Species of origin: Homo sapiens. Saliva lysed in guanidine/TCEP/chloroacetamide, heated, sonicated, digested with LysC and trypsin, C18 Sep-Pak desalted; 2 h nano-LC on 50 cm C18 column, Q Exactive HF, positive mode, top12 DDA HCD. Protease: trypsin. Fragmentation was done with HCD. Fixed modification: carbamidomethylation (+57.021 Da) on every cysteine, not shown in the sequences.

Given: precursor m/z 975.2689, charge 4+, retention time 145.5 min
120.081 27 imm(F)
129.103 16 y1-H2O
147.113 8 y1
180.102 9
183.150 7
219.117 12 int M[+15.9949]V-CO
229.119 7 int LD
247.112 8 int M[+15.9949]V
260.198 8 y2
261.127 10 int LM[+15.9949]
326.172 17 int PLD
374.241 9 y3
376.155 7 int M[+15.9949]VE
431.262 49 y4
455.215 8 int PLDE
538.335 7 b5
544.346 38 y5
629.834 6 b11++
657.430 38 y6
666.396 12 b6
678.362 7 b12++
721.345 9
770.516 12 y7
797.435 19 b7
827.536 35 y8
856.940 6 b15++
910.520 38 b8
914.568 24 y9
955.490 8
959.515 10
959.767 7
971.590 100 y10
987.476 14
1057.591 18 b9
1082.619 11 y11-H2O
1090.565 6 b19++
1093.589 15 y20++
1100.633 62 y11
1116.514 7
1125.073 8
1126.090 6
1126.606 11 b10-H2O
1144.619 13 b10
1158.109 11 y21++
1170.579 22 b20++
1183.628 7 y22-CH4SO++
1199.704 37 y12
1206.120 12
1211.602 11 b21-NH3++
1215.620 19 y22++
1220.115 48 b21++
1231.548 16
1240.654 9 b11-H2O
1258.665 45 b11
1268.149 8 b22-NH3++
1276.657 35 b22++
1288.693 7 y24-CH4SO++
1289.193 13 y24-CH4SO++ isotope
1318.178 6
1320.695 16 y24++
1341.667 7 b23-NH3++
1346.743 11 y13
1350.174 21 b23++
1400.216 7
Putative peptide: KPVNVQMLFSNPLDEPVRDCVLM[+15.9949]VEGSGLLLGNLK
Reliability: 0.99
PTMs: oxidation on M23; Molecular formula: C171H285N45O52S3; Theoretical neutral mass: 3897.0202 Da; Mass error: +6.7 ppm; Share of listed intensity explained: 89%; Taxon: Homo sapiens; Residues the ladder does not order: K1-V5, P16-D19